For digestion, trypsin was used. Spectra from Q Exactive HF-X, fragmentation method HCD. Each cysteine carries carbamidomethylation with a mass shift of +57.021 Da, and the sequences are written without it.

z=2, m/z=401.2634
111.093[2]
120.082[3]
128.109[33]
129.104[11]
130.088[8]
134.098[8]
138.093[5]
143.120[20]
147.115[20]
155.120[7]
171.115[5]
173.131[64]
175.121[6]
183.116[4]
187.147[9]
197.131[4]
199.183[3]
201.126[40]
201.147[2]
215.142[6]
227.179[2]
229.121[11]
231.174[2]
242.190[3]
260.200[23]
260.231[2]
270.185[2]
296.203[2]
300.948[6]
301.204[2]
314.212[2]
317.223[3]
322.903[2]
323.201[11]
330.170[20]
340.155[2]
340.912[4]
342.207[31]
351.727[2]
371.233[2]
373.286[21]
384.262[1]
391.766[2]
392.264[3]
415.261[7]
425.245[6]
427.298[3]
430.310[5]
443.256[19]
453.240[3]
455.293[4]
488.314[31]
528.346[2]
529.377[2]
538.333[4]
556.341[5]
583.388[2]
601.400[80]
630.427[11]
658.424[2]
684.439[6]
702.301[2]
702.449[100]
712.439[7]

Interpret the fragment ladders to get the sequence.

The precursor m/z of 401.2634 at charge 2+ translates to a neutral mass of 800.512 Da.

Reading the y ions from the C-terminus, with water plus a proton (19.018) as the start:
y1 147.115: +128.097 = K
y2 260.200: +113.085 = L/I
y3 373.286: +113.086 = L/I
y4 488.314: +115.028 = D
y5 601.400: +113.086 = L/I
y6 702.449: +101.049 = T
Difference between MH+ and the last y ion: 99.07 = V

The b series goes from the N-terminus, and its starting value is a proton (1.007):
b2 201.126: +200.119 = a mass that would fit L/I + S, or T + V
b3 314.212: +113.086 = L/I

The assignment is VTIDLLK, and calculation gives its mass as 800.501 Da. Telling L from I takes more than these masses.

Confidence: confident, 99%
Marked peaks: y1-H2O at 129.104 | y1-NH3 at 130.088 | y1 at 147.115 | a2 at 173.131 | b2-H2O at 183.116 | internal TI-CO at 187.147 | internal TI-H2O at 197.131 | internal LL-CO at 199.183 | b2 at 201.126 | internal TI at 215.142 | internal LL at 227.179 | internal ID at 229.121 | y2-H2O at 242.190 | y2 at 260.200 | b3-H2O at 296.203 | y5^2+ at 301.204 | b3 at 314.212 | internal TID at 330.170 | internal IDL at 342.207 | y6^2+ at 351.727 | y3 at 373.286 | internal TIDL at 443.256 | internal IDLL at 455.293 | y4 at 488.314 | y5-H2O at 583.388 | y5 at 601.400 | y6-H2O at 684.439 | y6 at 702.449